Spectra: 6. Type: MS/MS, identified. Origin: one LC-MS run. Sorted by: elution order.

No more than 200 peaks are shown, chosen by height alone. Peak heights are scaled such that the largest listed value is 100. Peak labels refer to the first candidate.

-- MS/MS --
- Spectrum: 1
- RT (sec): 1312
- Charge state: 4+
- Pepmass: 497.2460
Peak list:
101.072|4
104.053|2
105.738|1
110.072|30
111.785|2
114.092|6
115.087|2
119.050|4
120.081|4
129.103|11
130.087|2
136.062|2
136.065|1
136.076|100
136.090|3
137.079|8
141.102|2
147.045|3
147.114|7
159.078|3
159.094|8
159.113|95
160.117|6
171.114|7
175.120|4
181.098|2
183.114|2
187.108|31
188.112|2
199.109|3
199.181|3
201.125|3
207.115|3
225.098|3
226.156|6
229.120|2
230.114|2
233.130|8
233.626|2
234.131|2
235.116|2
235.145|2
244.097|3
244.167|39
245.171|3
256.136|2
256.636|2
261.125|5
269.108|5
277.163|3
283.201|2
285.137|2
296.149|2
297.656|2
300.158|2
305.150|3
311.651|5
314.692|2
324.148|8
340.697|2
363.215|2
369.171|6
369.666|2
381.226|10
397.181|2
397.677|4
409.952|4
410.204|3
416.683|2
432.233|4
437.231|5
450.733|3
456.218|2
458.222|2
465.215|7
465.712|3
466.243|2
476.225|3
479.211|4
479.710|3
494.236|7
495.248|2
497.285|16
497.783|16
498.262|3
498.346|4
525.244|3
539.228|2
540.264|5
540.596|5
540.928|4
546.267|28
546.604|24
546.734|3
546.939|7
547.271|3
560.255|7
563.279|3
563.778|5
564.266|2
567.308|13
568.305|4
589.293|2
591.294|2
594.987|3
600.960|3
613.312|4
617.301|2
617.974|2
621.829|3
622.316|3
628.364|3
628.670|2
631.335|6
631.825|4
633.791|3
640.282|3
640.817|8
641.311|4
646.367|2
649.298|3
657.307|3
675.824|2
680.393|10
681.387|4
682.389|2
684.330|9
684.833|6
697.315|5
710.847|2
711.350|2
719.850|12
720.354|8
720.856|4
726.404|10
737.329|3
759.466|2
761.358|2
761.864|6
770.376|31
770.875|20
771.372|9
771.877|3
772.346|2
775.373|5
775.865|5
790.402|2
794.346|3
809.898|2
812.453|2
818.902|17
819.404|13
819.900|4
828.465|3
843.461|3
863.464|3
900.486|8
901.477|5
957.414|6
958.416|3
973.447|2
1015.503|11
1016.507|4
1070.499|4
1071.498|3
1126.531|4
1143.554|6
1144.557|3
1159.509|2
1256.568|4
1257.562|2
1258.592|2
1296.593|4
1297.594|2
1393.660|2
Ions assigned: {"147.114": "y1 +K", "244.167": "y2 +P", "381.226": "y3 +H", "567.308": "y4 +W", "680.393": "y5 +L", "340.697": "y5++", "843.461": "y6 +Y", "900.486": "y7 +G", "1015.503": "y8 +D", "1143.554": "y9 +Q", "640.817": "y10++ +H", "684.330": "y11++ +S", "719.850": "y12++ +A", "770.376": "y13++ +T", "818.902": "y14++ +P", "546.267": "y14+++", "409.952": "y14++++", "187.108": "b2 +SV", "129.103": "y1-H2O", "130.087": "y1-NH3", "226.156": "y2-H2O", "363.215": "y3-H2O", "1126.531": "y9-NH3", "563.279": "y9-H2O++", "563.778": "y9-NH3++", "675.824": "y11-NH3++", "710.847": "y12-H2O++", "711.350": "y12-NH3++", "761.358": "y13-H2O++", "761.864": "y13-NH3++", "809.898": "y14-H2O++", "159.113": "a2", "159.078": "internal-AS", "171.114": "internal-PT-CO", "181.098": "internal-PT-H2O", "199.109": "internal-PT", "225.098": "internal-SH", "233.130": "internal-YP-CO", "261.125": "internal-YP", "324.148": "internal-WH", "437.231": "internal-LWH", "494.236": "internal-PTASH", "101.072": "imm(Q)", "110.072": "imm(H)", "136.076": "imm(Y)", "159.094": "imm(W)", "137.079": "imm(Y) M+1", "160.117": "a2 M+1", "188.112": "b2 M+1", "234.131": "internal-YP-CO M+1", "245.171": "y2 M+1", "410.204": "y14++++ M+1", "546.604": "y14+++ M+1", "546.939": "y14+++ M+2", "547.271": "y14+++ M+3", "568.305": "y4 M+1", "684.833": "y11++ M+1", "720.354": "y12++ M+1", "720.856": "y12++ M+2", "770.875": "y13++ M+1", "771.372": "y13++ M+2", "771.877": "y13++ M+3", "819.404": "y14++ M+1", "819.900": "y14++ M+2", "1016.507": "y8 M+1", "1144.557": "y9 M+1"}
Candidate: SVYPTASHQDGYLWHPK
Certainty: almost certain
Monoisotopic mass: 1984.9432 Da | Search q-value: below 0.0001

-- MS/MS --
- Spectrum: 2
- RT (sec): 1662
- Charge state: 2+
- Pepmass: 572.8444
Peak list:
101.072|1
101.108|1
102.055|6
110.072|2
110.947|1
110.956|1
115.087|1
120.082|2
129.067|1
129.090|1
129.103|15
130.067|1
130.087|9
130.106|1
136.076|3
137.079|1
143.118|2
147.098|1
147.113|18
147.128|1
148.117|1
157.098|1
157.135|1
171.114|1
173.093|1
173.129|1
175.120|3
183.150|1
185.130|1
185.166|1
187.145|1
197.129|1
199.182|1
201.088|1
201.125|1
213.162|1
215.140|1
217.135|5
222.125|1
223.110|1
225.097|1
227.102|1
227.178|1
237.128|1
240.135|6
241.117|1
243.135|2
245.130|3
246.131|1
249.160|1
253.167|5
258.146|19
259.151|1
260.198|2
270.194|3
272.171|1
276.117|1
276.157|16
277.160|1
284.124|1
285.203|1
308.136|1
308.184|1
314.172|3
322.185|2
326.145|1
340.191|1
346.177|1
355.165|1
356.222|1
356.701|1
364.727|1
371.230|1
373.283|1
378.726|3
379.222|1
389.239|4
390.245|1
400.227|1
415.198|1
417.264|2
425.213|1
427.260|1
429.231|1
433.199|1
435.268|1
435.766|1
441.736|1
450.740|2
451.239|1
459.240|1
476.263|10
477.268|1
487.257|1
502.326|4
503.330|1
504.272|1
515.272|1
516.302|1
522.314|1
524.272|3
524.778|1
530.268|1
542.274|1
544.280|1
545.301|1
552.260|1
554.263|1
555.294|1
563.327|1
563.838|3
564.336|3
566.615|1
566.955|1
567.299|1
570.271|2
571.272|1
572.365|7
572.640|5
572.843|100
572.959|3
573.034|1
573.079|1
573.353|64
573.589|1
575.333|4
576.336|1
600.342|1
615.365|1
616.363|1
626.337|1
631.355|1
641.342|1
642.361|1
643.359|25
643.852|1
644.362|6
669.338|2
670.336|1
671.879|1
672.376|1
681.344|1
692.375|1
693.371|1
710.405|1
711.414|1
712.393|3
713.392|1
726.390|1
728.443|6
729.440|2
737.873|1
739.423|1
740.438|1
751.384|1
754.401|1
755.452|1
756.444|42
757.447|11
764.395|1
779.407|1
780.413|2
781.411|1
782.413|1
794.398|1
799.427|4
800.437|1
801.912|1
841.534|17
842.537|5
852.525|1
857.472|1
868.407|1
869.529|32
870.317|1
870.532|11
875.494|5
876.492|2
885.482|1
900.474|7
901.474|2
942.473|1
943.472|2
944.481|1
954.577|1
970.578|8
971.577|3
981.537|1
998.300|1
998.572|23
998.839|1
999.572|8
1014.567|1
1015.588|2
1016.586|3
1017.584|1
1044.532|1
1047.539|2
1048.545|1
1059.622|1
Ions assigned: {"147.113": "y1 +K", "276.157": "y2 +E", "389.239": "y3 +I", "502.326": "y4 +L", "875.494": "y7 +FPE", "516.302": "y8++ +R", "270.194": "b2 +IR", "417.264": "b3 +F", "643.359": "b5 +PE", "322.185": "b5++", "756.444": "b6 +L", "378.726": "b6++", "869.529": "b7 +I", "435.268": "b7++", "998.572": "b8 +E", "129.103": "y1-H2O", "130.087": "y1-NH3", "258.146": "y2-H2O", "371.230": "y3-H2O", "710.405": "y6-H2O", "1014.567": "y8-NH3", "253.167": "b2-NH3", "626.337": "b5-NH3", "739.423": "b6-NH3", "981.537": "b8-NH3", "615.365": "a5", "841.534": "a7", "970.578": "a8", "563.838": "precursor-H2O++", "572.843": "precursor++", "199.182": "internal-LI-CO", "215.140": "internal-EL-CO", "217.135": "internal-FP-CO", "227.102": "internal-PE", "227.178": "internal-LI", "243.135": "internal-EL", "245.130": "internal-FP", "340.191": "internal-PEL", "356.222": "internal-ELI", "487.257": "internal-FPEL", "101.108": "imm(K)", "102.055": "imm(E)", "120.082": "imm(F)", "130.106": "y1-H2O M+1", "148.117": "y1 M+1", "246.131": "internal-FP M+1", "259.151": "y2-H2O M+1", "277.160": "y2 M+1", "390.245": "y3 M+1", "435.766": "b7++ M+1", "503.330": "y4 M+1", "564.336": "precursor-H2O++ M+1", "616.363": "a5 M+1", "644.362": "b5 M+1", "757.447": "b6 M+1", "842.537": "a7 M+1", "870.532": "b7 M+1", "876.492": "y7 M+1", "971.577": "a8 M+1", "999.572": "b8 M+1"}
Candidate: IRFPELIEK
Certainty: almost certain
Monoisotopic mass: 1143.6652 Da | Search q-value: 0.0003

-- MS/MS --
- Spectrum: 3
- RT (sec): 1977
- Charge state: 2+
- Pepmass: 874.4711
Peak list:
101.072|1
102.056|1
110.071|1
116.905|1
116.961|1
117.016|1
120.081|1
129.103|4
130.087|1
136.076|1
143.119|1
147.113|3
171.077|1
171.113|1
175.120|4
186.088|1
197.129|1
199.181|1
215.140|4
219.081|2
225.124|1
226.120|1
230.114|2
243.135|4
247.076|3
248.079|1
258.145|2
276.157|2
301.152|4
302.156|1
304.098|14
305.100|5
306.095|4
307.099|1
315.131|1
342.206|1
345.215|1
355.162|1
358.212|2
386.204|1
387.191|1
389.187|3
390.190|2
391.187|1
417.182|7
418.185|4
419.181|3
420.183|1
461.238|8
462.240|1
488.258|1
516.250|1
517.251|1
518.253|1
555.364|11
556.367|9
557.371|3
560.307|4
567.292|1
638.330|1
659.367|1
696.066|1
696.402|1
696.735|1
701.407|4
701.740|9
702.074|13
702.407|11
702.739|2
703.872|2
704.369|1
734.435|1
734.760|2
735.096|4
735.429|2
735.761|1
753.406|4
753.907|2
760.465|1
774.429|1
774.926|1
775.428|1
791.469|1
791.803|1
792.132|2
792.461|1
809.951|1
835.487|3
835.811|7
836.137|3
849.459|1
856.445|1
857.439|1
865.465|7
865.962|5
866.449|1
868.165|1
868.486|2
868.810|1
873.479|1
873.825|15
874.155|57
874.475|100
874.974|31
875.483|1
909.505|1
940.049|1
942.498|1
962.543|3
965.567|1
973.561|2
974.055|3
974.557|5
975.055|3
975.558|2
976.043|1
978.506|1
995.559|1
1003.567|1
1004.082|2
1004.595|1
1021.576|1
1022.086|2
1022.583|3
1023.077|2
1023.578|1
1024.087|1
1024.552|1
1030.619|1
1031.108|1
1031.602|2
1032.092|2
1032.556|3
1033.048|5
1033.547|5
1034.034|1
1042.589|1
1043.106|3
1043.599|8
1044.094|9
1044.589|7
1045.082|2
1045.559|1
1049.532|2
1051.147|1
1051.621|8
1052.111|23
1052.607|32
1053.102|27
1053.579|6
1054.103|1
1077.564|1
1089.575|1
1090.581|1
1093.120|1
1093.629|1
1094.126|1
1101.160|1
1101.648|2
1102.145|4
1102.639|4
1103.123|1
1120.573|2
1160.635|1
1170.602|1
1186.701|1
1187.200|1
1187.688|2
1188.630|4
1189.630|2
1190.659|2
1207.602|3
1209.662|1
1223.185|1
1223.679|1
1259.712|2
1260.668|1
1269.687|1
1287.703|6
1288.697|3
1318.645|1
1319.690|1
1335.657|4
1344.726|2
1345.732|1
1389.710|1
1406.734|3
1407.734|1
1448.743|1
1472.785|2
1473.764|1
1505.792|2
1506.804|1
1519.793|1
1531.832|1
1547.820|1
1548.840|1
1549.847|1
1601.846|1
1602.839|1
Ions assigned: {"147.113": "y1 +K", "276.157": "y2 +E", "461.238": "y4 +GQ", "560.307": "y5 +V", "659.367": "y6 +V", "962.543": "y8 +RF", "1077.564": "y9 +D", "1190.659": "y10 +L", "1319.690": "y11 +E", "1406.734": "y12 +S", "703.872": "y12++", "1505.792": "y13 +V", "753.406": "y13++", "809.951": "y14++ +I", "243.135": "b2 +EI", "342.206": "b3 +V", "942.498": "b8", "1089.575": "b9 +F", "1188.630": "b10 +V", "1287.703": "b11 +V", "1344.726": "b12 +G", "1472.785": "b13 +Q", "129.103": "y1-H2O", "130.087": "y1-NH3", "258.145": "y2-H2O", "386.204": "y3-H2O", "387.191": "y3-NH3", "1389.710": "y12-NH3", "225.124": "b2-H2O", "1269.687": "b11-H2O", "102.056": "a1", "215.140": "a2", "1160.635": "a10", "1259.712": "a11", "865.465": "precursor-H2O++", "874.475": "precursor++", "315.131": "internal-GQE", "101.072": "imm(Q)", "120.081": "imm(F)", "462.240": "y4 M+1", "704.369": "y12++ M+1", "753.907": "y13++ M+1", "865.962": "precursor-H2O++ M+1", "874.974": "precursor++ M+1", "875.483": "precursor++ M+2", "1090.581": "b9 M+1", "1189.630": "b10 M+1", "1288.697": "b11 M+1", "1345.732": "b12 M+1", "1407.734": "y12 M+1", "1506.804": "y13 M+1"}
Candidate: EIVSELDRFVVGQEK
Certainty: almost certain
Monoisotopic mass: 1746.9152 Da | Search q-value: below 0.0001

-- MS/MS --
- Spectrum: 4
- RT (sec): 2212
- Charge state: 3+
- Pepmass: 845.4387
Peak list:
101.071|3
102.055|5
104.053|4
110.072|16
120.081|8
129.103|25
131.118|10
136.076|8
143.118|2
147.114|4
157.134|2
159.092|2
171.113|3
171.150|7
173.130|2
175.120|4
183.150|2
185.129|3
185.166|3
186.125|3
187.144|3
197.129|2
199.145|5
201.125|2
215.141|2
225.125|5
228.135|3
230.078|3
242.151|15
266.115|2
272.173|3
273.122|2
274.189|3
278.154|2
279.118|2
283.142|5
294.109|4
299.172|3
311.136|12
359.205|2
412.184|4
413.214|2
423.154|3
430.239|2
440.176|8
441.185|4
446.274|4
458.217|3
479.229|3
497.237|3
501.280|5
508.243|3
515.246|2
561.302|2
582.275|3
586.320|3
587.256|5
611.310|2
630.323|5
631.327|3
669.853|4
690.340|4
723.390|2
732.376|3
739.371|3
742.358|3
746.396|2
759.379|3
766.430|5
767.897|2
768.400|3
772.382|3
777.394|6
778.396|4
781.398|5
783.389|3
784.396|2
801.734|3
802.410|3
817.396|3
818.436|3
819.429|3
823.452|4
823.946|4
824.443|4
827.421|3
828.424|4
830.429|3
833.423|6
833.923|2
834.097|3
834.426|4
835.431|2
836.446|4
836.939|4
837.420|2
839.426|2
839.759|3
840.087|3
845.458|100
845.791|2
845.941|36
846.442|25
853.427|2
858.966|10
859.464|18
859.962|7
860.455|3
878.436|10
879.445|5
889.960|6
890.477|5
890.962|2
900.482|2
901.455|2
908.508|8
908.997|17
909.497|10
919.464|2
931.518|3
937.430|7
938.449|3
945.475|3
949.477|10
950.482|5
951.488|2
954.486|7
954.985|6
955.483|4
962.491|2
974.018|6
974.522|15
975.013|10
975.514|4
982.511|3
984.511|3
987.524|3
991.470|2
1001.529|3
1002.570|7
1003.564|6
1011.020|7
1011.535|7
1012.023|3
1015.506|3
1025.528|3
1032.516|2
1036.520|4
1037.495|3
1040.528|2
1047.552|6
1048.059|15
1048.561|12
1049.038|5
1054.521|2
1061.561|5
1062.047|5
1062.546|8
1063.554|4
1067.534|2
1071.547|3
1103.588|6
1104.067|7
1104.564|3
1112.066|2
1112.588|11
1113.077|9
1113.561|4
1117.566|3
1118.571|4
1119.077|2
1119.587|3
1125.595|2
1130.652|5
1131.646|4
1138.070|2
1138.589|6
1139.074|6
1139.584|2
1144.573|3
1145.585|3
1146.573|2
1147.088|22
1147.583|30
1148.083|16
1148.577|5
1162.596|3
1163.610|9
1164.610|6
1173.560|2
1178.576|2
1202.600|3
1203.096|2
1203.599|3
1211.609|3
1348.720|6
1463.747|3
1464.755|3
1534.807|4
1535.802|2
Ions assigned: {"175.120": "y1 +R", "272.173": "y2 +P", "359.205": "y3 +S", "430.239": "y4 +A", "501.280": "y5 +A", "630.323": "y6 +E", "777.394": "y7 +F", "878.436": "y8 +T", "949.477": "y9 +A", "1163.610": "y11 +TL", "1348.720": "y13 +GK", "1463.747": "y14 +D", "732.376": "y14++", "1534.807": "y15 +A", "767.897": "y15++", "833.423": "y16++ +M", "889.960": "y17++ +L", "954.486": "y18++ +E", "1011.020": "y19++ +L", "1061.561": "y20++ +T", "1118.571": "y21++ +N", "1147.088": "y22++ +G", "242.151": "b2 +LQ", "299.172": "b3 +G", "413.214": "b4 +N", "1071.547": "b10", "759.379": "y7-H2O", "1146.573": "y11-NH3", "723.390": "y14-H2O++", "945.475": "y18-H2O++", "1138.070": "y22-H2O++", "1138.589": "y22-NH3++", "1202.600": "y23-NH3++", "225.125": "b2-NH3", "497.237": "b5-NH3", "739.371": "b7-NH3", "982.511": "b9-H2O", "1054.521": "b10-NH3", "839.426": "precursor-H2O+++", "273.122": "internal-GNT", "101.071": "imm(Q)", "102.055": "imm(E)", "104.053": "imm(M)", "120.081": "imm(F)", "631.327": "y6 M+1", "768.400": "y15++ M+1", "778.396": "y7 M+1", "833.923": "y16++ M+1", "834.426": "y16++ M+2", "839.759": "precursor-H2O+++ M+1", "840.087": "precursor-H2O+++ M+2", "879.445": "y8 M+1", "950.482": "y9 M+1", "951.488": "y9 M+2", "954.985": "y18++ M+1", "955.483": "y18++ M+2", "1119.077": "y21++ M+1", "1119.587": "y21++ M+2", "1147.583": "y22++ M+1", "1148.083": "y22++ M+2", "1148.577": "y22++ M+3", "1164.610": "y11 M+1", "1203.096": "y23-NH3++ M+1", "1203.599": "y23-NH3++ M+2", "1464.755": "y14 M+1", "1535.802": "y15 M+1"}
Candidate: LQGNTLELMADGKTLATFEAASPR
Certainty: almost certain
Monoisotopic mass: 2533.2846 Da | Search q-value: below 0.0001

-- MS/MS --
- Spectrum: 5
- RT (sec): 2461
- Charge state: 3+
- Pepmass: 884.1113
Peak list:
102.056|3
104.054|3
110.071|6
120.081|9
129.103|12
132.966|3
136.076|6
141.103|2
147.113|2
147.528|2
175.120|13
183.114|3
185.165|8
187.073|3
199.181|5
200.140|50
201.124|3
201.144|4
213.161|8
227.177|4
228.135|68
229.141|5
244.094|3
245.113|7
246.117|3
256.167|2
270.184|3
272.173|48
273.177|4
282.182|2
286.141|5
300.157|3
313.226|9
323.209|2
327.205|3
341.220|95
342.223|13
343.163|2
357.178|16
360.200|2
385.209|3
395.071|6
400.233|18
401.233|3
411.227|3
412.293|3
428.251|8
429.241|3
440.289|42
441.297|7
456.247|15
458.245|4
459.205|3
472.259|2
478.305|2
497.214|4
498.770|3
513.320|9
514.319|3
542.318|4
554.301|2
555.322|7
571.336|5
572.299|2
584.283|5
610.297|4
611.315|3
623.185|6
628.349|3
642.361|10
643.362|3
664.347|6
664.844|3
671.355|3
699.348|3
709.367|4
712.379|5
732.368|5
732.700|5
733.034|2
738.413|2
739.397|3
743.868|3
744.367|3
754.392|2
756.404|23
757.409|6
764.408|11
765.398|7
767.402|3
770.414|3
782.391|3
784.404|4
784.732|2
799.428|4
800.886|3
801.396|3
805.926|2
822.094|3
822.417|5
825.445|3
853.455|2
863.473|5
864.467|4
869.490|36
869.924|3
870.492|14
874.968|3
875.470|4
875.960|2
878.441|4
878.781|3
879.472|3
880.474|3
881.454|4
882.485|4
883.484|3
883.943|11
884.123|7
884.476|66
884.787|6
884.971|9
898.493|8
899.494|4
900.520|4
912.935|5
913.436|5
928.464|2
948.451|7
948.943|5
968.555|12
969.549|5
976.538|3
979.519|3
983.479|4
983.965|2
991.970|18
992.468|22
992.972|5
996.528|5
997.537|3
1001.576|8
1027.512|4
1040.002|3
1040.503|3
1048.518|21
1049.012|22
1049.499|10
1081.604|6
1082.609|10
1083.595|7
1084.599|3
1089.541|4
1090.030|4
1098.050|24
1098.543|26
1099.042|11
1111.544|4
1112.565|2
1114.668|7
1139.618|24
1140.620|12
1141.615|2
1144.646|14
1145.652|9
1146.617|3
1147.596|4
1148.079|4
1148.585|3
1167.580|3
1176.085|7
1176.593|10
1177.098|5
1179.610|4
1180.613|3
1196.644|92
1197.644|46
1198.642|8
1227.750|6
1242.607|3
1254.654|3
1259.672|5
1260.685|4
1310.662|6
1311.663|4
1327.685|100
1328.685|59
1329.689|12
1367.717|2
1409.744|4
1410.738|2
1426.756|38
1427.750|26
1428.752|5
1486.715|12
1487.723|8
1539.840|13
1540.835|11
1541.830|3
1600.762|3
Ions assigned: {"175.120": "y1 +R", "584.283": "y4 +FFD", "712.379": "y5 +K", "882.485": "y7 +GI", "996.528": "y8 +N", "498.770": "y8++", "1111.544": "y9 +D", "1242.607": "y10 +M", "1486.715": "y12 +PF", "743.868": "y12++", "1600.762": "y13 +N", "800.886": "y13++", "912.935": "y15++ +SH", "948.451": "y16++ +A", "991.970": "y17++ +S", "1048.518": "y18++ +I", "1098.050": "y19++ +V", "1176.085": "y21++ +GV", "822.094": "y22+++ +L", "187.073": "b2 +AD", "300.157": "b3 +L", "357.178": "b4 +G", "456.247": "b5 +V", "555.322": "b6 +V", "1040.002": "y18-NH3++", "1089.541": "y19-NH3++", "1167.580": "y21-NH3++", "428.251": "a5", "878.441": "precursor-NH3+++", "104.054": "imm(M)", "110.071": "imm(H)", "120.081": "imm(F)", "744.367": "y12++ M+1", "878.781": "precursor-NH3+++ M+1", "883.484": "y7 M+1", "913.436": "y15++ M+1", "992.468": "y17++ M+1", "992.972": "y17++ M+2", "997.537": "y8 M+1", "1040.503": "y18-NH3++ M+1", "1049.012": "y18++ M+1", "1098.543": "y19++ M+1", "1099.042": "y19++ M+2", "1176.593": "y21++ M+1", "1177.098": "y21++ M+2", "1487.723": "y12 M+1"}
Candidate: ADLGVVISASHNPFMDNGIKFFDR
Certainty: almost certain
Monoisotopic mass: 2649.3010 Da | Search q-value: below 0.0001
Likely also present: IISEVLLTNTVLIANR, 2+, precursor 885.04. Ions: b2 227.177, y3 360.200, b5 542.318, y9 1001.576, y10 1114.668, y11 1227.750

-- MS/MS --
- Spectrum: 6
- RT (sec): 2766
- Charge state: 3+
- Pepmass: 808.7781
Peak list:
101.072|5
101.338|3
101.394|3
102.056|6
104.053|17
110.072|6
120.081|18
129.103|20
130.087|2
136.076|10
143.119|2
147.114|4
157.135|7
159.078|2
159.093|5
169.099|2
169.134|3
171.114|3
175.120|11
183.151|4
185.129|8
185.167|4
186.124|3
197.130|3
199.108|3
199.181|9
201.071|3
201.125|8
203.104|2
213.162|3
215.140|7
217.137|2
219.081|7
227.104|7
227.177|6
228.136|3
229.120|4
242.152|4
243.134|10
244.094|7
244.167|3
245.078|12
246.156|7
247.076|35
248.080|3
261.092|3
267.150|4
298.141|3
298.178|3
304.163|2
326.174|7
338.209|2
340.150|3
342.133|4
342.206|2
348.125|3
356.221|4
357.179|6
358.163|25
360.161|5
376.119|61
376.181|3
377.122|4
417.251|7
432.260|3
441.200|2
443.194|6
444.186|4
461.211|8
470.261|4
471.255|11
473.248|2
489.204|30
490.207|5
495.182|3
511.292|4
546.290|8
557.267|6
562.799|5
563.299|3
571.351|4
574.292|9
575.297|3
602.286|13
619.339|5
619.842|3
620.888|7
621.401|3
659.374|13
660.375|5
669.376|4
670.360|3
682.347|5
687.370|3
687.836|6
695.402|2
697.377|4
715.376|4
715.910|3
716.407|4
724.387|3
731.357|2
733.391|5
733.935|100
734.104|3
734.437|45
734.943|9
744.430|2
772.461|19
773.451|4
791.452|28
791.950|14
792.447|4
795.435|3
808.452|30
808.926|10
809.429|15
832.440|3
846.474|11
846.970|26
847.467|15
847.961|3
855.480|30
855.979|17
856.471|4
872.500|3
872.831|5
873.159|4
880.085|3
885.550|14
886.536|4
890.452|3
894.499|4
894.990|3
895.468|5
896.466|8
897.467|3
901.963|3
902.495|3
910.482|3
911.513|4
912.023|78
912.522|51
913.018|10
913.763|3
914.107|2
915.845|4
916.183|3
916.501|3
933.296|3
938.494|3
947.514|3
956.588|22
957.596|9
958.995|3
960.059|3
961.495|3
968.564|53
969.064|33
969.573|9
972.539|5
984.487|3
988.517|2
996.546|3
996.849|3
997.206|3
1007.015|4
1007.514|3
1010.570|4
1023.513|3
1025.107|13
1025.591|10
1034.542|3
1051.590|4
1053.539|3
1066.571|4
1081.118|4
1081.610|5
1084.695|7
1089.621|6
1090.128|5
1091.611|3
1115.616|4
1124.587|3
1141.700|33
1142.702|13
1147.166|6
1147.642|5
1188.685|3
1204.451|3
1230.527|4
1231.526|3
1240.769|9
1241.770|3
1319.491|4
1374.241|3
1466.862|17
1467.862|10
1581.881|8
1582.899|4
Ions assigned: {"175.120": "y1 +R", "304.163": "y2 +E", "417.251": "y3 +I", "546.290": "y4 +E", "659.374": "y5 +L", "772.461": "y6 +I", "885.550": "y7 +I", "956.588": "y8 +A", "1141.700": "y10 +GK", "571.351": "y10++", "1240.769": "y11 +V", "620.888": "y11++", "1466.862": "y13 +PE", "733.935": "y13++", "1581.881": "y14 +D", "791.452": "y14++", "855.480": "y15++ +Q", "912.023": "y16++ +L", "968.564": "y17++ +L", "1025.107": "y18++ +L", "1089.621": "y19++ +E", "247.076": "b2 +MD", "376.119": "b3 +E", "489.204": "b4 +L", "602.286": "b5 +L", "715.376": "b6 +L", "846.474": "y15-H2O++", "846.970": "y15-NH3++", "960.059": "y17-NH3++", "1081.118": "y19-NH3++", "219.081": "a2", "348.125": "a3", "461.211": "a4", "574.292": "a5", "157.135": "internal-AI-CO", "185.129": "internal-AI", "186.124": "internal-GK", "199.108": "internal-PE-CO", "199.181": "internal-LL-CO", "201.125": "internal-EV-CO", "215.140": "internal-EL-CO", "227.104": "internal-PE", "227.177": "internal-LL", "229.120": "internal-EV", "242.152": "internal-LQ", "243.134": "internal-EL", "244.094": "internal-QD", "245.078": "internal-DE", "326.174": "internal-PEV", "338.209": "internal-ELL-H2O", "340.150": "internal-DEL-H2O", "342.133": "internal-DPE", "356.221": "internal-ELL", "357.179": "internal-LQD", "358.163": "internal-DEL", "441.200": "internal-DPEV", "470.261": "internal-LLQD", "511.292": "internal-PEVGK", "101.072": "imm(Q)", "102.056": "imm(E)", "104.053": "imm(M)", "248.080": "b2 M+1", "377.122": "b3 M+1", "490.207": "b4 M+1", "575.297": "a5 M+1", "660.375": "y5 M+1", "734.437": "y13++ M+1", "734.943": "y13++ M+2", "791.950": "y14++ M+1", "792.447": "y14++ M+2", "847.467": "y15-NH3++ M+1", "847.961": "y15-NH3++ M+2", "855.979": "y15++ M+1", "912.522": "y16++ M+1", "913.018": "y16++ M+2", "957.596": "y8 M+1", "969.064": "y17++ M+1", "969.573": "y17++ M+2", "1090.128": "y19++ M+1", "1142.702": "y10 M+1", "1241.770": "y11 M+1", "1467.862": "y13 M+1"}
Candidate: MDELLLQDPEVGKAIILEIER
Certainty: almost certain
Monoisotopic mass: 2423.2982 Da | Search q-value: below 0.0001

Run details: Organisms in this study: Nitratidesulfovibrio vulgaris str. Hildenborough and Methanococcus maripaludis S2. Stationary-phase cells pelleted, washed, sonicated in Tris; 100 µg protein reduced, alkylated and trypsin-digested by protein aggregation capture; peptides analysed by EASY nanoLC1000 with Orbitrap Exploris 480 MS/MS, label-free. Sample conditions: material: whole cells; medium: CCMA medium, anaerobic, 37 °C; time: stationary phase. Cleavage enzyme: trypsin. Acquired on Orbitrap Exploris 480 with HCD.